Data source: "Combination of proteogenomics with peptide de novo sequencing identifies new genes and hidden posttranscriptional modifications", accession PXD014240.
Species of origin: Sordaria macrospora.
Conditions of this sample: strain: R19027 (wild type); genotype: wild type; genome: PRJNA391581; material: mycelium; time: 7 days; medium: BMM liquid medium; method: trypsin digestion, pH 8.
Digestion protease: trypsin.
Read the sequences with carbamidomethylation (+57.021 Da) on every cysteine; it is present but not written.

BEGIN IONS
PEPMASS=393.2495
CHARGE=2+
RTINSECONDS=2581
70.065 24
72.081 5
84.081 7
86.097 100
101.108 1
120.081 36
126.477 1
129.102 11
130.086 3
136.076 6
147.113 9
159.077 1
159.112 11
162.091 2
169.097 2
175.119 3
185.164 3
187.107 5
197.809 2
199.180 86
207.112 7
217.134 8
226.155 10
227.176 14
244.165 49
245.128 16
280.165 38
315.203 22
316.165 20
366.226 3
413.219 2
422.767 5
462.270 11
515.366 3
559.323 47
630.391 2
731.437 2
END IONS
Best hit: LIPFAPK
Match confidence: 99%
Also possible: -
Modified residues: none; Intensity explained: 89%; Backbone bonds with an ion: 5 of 6; From protein: DNA-directed RNA polymerase III subunit RPC3 (SMACR_07798, A0A8S8ZNQ8); Protein's organism: Sordaria macrospora; Measured neutral mass: 784.484 Da
Peak identities: 70.065 is imm(P), 84.081 is imm(K-17), 86.097 is imm(L/I), 101.108 is imm(K), 120.081 is imm(F), 129.102 is y1-18, 130.086 is y1-17, 147.113 is y1, 169.097 is internal-AP, 199.180 is a2, 217.134 is internal-PF-28, 226.155 is y2-18, 227.176 is b2, 244.165 is y2, 245.128 is internal-PF, 280.165 is y5^2+, 315.203 is y3, 316.165 is internal-PFA, 413.219 is internal-PFAP, 462.270 is y4, 559.323 is y5